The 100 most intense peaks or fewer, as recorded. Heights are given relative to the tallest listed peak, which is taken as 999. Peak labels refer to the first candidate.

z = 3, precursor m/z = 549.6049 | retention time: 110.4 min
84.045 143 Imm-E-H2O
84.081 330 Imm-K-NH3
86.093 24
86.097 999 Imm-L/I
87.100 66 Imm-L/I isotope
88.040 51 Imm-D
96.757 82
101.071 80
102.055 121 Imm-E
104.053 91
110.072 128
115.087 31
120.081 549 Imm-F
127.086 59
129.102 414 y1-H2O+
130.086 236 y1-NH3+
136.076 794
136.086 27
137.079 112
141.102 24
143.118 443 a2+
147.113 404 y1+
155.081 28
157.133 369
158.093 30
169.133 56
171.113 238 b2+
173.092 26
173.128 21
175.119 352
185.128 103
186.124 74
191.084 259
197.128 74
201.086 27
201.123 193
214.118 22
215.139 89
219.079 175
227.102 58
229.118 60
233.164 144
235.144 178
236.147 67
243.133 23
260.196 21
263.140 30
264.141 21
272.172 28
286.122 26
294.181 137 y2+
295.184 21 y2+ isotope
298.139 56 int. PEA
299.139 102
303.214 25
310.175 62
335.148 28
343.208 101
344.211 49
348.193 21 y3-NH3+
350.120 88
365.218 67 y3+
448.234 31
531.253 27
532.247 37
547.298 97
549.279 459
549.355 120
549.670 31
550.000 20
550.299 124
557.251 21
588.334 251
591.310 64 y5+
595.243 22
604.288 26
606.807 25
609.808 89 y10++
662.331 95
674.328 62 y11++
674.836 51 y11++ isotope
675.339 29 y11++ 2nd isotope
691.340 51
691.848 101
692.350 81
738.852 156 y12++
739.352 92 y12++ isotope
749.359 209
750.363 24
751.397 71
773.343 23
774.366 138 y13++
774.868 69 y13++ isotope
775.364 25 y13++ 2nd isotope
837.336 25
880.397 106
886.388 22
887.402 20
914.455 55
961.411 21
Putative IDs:
1. VAEELRDNEPEAFK (99%)
Monoisotopic mass: 1645.7948 Da | Precursor mass error: -1.1 ppm | Share of listed intensity explained: 43% | Backbone bonds with an ion: 8 of 13 | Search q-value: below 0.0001 | Protein: Gamma-butyrobetaine dioxygenase (TRIADDRAFT_25346, B3RYG1) | Location: 283-296 | Measured neutral mass: 1645.793 Da | Residues the ladder does not order: L5-E9, P10-E11
Further peaks fit a co-eluting peptide: M(ox)AMSDVLC(cam)R [z=2] - y1+ at 175.119; b2+ at 219.079; y2+ at 335.148; b3+ at 350.120; y3+ at 448.234; y4+ at 547.298; y5+ at 662.331; y6+ at 749.359; y7+ at 880.397

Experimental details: organism=Trichoplax sp. H2. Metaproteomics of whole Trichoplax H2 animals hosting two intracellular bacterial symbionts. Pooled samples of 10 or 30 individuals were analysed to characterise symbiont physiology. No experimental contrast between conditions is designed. The sample: material: whole animals. Protease: trypsin. Which instrument and fragmentation? Q Exactive and HCD.